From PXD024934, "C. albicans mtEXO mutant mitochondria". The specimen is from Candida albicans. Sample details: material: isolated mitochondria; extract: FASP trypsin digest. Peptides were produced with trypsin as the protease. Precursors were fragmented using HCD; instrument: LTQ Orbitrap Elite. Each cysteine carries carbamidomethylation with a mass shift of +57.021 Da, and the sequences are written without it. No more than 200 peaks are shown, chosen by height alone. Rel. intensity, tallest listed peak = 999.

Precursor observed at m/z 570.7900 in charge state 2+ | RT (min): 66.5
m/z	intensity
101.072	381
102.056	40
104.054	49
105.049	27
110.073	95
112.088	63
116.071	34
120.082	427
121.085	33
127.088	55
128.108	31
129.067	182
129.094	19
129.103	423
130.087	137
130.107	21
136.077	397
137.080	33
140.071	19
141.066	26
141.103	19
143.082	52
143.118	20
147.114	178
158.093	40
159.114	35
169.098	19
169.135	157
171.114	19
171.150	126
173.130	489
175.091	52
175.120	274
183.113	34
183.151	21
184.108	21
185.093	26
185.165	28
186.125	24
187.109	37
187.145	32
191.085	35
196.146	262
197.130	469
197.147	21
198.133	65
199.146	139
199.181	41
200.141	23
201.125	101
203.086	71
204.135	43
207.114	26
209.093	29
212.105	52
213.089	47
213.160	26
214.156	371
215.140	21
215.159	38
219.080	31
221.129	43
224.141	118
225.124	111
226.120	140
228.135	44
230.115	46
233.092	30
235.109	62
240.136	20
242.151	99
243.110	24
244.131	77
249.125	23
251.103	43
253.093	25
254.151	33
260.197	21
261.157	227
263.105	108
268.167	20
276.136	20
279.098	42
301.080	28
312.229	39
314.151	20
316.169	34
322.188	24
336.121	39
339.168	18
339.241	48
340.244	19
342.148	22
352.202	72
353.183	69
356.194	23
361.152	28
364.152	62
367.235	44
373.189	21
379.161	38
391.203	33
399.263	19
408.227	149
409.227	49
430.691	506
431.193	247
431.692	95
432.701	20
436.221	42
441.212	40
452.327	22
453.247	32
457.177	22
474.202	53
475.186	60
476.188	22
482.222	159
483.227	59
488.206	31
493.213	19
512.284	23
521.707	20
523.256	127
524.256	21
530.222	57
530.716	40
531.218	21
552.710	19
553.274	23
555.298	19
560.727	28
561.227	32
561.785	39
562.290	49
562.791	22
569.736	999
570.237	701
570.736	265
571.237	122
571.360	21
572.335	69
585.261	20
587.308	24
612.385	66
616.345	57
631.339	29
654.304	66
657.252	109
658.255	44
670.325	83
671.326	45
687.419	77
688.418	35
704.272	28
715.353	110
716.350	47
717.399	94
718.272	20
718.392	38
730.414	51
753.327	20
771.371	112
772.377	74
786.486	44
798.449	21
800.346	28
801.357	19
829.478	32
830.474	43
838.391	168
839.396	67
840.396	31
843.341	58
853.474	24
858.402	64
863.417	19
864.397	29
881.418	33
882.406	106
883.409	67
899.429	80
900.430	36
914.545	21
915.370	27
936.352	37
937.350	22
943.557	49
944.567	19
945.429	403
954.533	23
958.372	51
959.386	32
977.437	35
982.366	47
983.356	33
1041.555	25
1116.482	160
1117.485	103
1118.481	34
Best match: QIQTFDFNK - 99%
Mods: none; Chemical formula: C52H77N13O16; Calculated monoisotopic mass: 1139.5611 Da; Mass error: +3.8 ppm; Intensity explained: 26%; Bonds covered: 7 of 8; Protein match: Coatomer subunit alpha (FOB64_000773, A0A8H6C4Q1); Protein's organism: Candida albicans; Precursor neutral mass: 1139.565 Da; Order not shown by the fragments: Q1-I2
Peaks accounted for: 147.114 -> y1; 261.157 -> y2; 408.227 -> y3; 523.256 -> y4; 670.325 -> y5; 771.371 -> y6; 899.429 -> y7; 242.151 -> b2; 129.103 -> y1-H2O; 130.087 -> y1-NH3; 244.131 -> y2-NH3; 391.203 -> y3-NH3; 881.418 -> y7-H2O; 882.406 -> y7-NH3; 441.212 -> y7-H2O++; 224.141 -> b2-H2O; 225.124 -> b2-NH3; 352.202 -> b3-H2O; 353.183 -> b3-NH3; 453.247 -> b4-H2O; 977.437 -> b8-NH3; 101.072 -> a1; 214.156 -> a2; 561.785 -> precursor-H2O++; 364.152 -> internal-TFD; 120.082 -> imm. F; 121.085 -> imm. F isotope; 130.107 -> y1-H2O isotope; 215.159 -> a2 isotope; 409.227 -> y3 isotope; 524.256 -> y4 isotope; 562.290 -> precursor-H2O++ isotope; 562.791 -> precursor-H2O++ 2nd isotope; 671.326 -> y5 isotope; 772.377 -> y6 isotope; 883.409 -> y7-NH3 isotope; 900.430 -> y7 isotope